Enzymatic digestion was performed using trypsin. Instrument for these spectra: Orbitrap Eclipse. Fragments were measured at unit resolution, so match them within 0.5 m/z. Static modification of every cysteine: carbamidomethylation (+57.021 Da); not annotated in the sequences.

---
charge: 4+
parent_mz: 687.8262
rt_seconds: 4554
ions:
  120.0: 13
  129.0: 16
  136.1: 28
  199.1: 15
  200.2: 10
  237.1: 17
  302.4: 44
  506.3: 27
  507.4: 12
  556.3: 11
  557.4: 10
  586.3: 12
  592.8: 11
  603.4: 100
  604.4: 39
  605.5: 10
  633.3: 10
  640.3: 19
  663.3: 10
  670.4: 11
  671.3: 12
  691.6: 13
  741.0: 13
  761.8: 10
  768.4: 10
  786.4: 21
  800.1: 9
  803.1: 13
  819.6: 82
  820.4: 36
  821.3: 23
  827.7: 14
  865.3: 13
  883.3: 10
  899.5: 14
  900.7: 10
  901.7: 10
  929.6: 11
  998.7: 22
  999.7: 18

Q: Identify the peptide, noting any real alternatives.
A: HVGFDDDLVKGPEIDYESEPPSFR
Posterior probability: 0.99

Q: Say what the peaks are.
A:
120.0	immonium F
136.1	immonium Y
302.4	y5²⁺
506.3	y4
507.4	y4 isotope
556.3	b5
603.4	y5
604.4	y5 isotope
670.4	y11²⁺
671.3	b6
768.4	b7-H2O
786.4	b7
803.1	y14-H2O²⁺
819.6	b15²⁺ or y7
899.5	b8
900.7	b8 isotope
998.7	b9

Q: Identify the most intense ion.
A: m/z 603.4 = y5; the last 5 residues (PPSFR), charge 1+.

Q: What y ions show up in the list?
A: y4, y5 and y11.